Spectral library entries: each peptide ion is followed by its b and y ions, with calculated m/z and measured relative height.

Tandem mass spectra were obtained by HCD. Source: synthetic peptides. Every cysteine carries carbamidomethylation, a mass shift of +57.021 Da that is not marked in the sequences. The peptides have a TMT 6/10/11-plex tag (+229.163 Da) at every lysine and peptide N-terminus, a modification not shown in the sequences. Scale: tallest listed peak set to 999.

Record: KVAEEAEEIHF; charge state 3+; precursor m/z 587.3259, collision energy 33
166.086=20[y1] 294.218=40[b1(2+)] 303.145=350[y2]
343.752=30[b2(2+)] 379.270=30[b3(2+)] 416.229=30[y3]
443.792=60[b4(2+)] 508.313=140[b5(2+)] 543.832=170[b6(2+)]
587.428=40[b1] 608.353=450[b7(2+)] 672.874=999[b8(2+)]
729.416=180[b9(2+)] 1215.698=10[b7] 1344.741=30[b8]

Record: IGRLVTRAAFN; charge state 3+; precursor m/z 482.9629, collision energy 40
133.061=999[y1] 278.692=565[b3(2+)] 280.129=170[y2]
335.234=75[b4(2+)] 343.254=320[b1] 384.768=113[b5(2+)]
400.276=245[b2] 435.292=151[b6(2+)] 513.343=189[b7(2+)]
548.861=584[b8(2+)] 584.380=434[b9(2+)] 679.352=132[y6]
778.421=132[y7] 891.505=94[y8]

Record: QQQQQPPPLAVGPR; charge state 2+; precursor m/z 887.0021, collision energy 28
175.119=20[y1] 272.172=30[y2] 329.193=130[y3]
358.229=240[b1] 428.262=60[y4] 452.274=20[y9(2+)]
486.287=170[b2] 499.299=60[y5] 614.346=170[b3]
709.436=40[y7] 742.405=220[b4] 806.488=130[y8]
870.463=999[b5] 903.541=969[y9] 967.516=50[b6]
1031.600=110[y10] 1159.658=70[y11] 1274.705=20[b9]
1287.717=50[y12] 1345.743=20[b10] 1415.775=60[y13]
1444.811=30[b11]